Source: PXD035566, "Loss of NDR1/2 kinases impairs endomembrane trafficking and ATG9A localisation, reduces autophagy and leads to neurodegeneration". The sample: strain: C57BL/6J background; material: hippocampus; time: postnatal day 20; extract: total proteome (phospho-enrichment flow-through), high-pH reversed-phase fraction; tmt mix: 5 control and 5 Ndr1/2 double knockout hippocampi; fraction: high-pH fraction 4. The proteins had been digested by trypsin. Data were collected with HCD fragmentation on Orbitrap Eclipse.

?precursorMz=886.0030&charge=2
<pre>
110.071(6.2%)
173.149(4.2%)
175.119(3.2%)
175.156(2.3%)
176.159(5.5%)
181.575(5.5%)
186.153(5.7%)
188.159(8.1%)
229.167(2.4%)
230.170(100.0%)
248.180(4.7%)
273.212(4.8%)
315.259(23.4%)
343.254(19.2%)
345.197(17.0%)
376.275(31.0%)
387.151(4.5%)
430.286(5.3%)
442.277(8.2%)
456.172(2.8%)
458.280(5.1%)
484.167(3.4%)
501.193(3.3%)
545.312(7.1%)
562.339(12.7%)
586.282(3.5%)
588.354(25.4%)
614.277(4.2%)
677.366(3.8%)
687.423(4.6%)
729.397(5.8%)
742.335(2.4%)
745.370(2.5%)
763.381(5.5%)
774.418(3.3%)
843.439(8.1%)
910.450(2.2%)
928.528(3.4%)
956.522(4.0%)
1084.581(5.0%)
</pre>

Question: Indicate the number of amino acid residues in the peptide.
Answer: 12 amino acid residues.

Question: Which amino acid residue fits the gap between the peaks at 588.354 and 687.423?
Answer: Spacing 99.069 -> valine (V), residue mass 99.068.

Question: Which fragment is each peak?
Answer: [(230.170, "tag ion"), (315.259, "a1"), (343.254, "b1"), (376.275, "y1"), (387.151, "PSSD internal"), (501.193, "PSSDN internal"), (588.354, "y3"), (614.277, "PSSDNL internal"), (687.423, "y4"), (729.397, "b5"), (843.439, "b6"), (928.528, "a7"), (956.522, "b7"), (1084.581, "b8")]

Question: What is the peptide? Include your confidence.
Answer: (+229.16)-LPSSDNLQVPDK(+229.16)
Confidence: almost certain

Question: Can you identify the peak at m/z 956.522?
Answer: Ion: b7. m/z: 956.522. Corresponds to the first 7 residues (LPSSDNL), charge 1+.